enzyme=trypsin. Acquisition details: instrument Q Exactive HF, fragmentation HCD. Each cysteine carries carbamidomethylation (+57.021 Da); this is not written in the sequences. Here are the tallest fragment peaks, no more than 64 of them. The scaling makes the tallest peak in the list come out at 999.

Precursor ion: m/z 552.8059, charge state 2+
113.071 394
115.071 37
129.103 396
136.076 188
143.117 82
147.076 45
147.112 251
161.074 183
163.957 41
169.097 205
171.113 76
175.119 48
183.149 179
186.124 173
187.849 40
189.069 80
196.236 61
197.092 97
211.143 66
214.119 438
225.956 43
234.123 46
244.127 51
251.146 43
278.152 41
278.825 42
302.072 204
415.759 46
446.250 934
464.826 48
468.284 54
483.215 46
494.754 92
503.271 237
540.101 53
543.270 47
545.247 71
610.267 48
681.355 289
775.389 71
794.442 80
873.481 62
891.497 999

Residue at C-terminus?
Lysine [K].

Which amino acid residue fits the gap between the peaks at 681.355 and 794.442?
A gap of 113.087 fits leucine or isoleucine (L/I), residue mass 113.084.

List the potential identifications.
VNPLKENYK - 0.98

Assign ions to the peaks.
129.103: y1-H2O, 136.076: Y immonium, 147.112: y1, 183.149: internal PL-CO, 186.124: a2, 197.092: b2-NH3, 211.143: internal PL, 214.119: b2, 446.250: y7++, 468.284: internal PLKE, 494.754: y8-NH3++, 503.271: y8++, 681.355: y5, 794.442: y6, 873.481: y7-H2O, 891.497: y7

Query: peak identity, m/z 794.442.
The peak at m/z 794.442 is the ion y6, which here means the last 6 residues (LKENYK), charge 1+.